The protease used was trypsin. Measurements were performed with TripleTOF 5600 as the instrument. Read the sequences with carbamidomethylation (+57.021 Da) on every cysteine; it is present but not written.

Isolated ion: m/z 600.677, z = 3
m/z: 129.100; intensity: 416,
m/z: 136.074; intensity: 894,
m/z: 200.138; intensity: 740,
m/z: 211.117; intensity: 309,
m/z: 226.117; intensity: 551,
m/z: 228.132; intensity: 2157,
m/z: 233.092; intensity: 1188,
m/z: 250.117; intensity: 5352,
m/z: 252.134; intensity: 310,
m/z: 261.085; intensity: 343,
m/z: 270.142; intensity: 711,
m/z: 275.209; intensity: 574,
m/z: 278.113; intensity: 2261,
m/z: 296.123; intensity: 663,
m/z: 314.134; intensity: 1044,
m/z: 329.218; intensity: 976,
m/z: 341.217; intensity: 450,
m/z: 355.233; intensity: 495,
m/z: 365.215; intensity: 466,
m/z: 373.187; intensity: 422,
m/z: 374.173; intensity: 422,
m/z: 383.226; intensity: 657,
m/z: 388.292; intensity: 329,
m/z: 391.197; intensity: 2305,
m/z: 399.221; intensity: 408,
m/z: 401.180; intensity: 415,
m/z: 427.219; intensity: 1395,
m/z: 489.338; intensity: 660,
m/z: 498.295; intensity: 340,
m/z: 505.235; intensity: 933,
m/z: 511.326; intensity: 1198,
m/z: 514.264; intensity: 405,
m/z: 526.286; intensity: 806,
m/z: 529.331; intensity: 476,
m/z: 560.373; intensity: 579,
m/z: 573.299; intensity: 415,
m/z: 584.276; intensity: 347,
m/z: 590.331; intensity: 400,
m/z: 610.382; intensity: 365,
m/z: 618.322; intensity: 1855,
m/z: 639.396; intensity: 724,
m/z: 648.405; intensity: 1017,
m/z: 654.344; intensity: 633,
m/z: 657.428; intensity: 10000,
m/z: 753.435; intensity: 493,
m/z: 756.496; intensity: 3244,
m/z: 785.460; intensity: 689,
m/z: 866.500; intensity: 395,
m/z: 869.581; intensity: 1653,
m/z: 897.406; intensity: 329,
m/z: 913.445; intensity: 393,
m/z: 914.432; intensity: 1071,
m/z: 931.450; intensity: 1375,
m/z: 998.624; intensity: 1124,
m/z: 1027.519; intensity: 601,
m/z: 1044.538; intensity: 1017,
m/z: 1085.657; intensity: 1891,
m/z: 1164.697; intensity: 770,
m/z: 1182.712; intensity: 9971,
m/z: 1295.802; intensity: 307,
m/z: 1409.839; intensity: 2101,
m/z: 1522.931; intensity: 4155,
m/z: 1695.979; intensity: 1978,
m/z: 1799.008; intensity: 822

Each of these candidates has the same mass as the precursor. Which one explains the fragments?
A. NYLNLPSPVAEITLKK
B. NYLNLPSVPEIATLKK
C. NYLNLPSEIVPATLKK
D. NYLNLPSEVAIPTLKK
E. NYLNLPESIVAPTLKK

Answer: C
Per candidate, the matched b and y ions number 14 for A, 15 for B, 21 for C, 16 for D and 19 for E.

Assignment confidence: secure, 99%
Ion assignments:
657.428: y6
1182.712: y11
250.117: a2
1522.931: y14
756.496: y7
391.197: b3
278.113: b2
228.132: int. LN
1409.839: y13
1085.657: y10
618.322: b5
869.581: y8
427.219: int. LPSE
931.450: b8
511.326: int. PATLK
998.624: y9
914.432: b8-NH3
314.134: int. PSE
648.405: y12^2
1044.538: b9
329.218: y6^2
505.235: b4
136.074: immonium Y
526.286: int. PSEIV
1164.697: y11-H2O
200.138: int. LN-CO
639.396: y12-H2O^2
296.123: int. PSE-H2O
489.338: y4
383.226: int. PATL
1027.519: b9-NH3
560.373: y5
275.209: y2
341.217: int. LNL
374.173: b3-NH3
373.187: b3-H2O
590.331: a5
913.445: b8-H2O
261.085: b2-NH3
388.292: y3
1295.802: y12